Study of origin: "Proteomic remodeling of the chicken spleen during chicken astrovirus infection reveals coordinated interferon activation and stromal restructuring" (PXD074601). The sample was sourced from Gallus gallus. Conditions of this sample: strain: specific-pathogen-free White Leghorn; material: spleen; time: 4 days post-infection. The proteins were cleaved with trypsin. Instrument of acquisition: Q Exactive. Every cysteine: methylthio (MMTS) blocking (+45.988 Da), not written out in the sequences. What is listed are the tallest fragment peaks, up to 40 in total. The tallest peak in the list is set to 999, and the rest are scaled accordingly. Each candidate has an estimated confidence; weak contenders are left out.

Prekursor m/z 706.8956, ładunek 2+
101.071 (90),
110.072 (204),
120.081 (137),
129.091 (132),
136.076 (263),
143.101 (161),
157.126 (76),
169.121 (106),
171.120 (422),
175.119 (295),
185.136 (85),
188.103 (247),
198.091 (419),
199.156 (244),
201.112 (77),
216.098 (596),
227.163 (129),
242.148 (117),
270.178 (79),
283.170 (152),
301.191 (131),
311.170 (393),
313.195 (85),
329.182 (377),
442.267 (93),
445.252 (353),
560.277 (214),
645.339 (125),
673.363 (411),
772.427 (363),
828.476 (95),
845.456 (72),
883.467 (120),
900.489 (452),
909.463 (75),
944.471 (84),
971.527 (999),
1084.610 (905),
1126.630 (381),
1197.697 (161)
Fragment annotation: 175.119: y1 +R | 445.252: y4 +QAA | 560.277: y5 +D | 673.363: y6 +L | 772.427: y7 +V | 900.489: y8 +Q | 971.527: y9 +A | 1084.610: y10 +L | 1197.697: y11 +I | 216.098: b2 +NT | 329.182: b3 +I | 442.267: b4 +L | 883.467: y8-NH3 | 311.170: b3-H2O | 188.103: a2 | 301.191: a3 | 101.071: immonium Q
Plausible peptides:
#1 NTILAQVLDQAAR [99%]
Elemental formula: C60H105N19O20 | Theoretical neutral mass: 1411.7783 Da | Error: -1.2 ppm | Cleavages seen: 9 of 12 | Species: Gallus gallus | Measured neutral mass: 1411.777 Da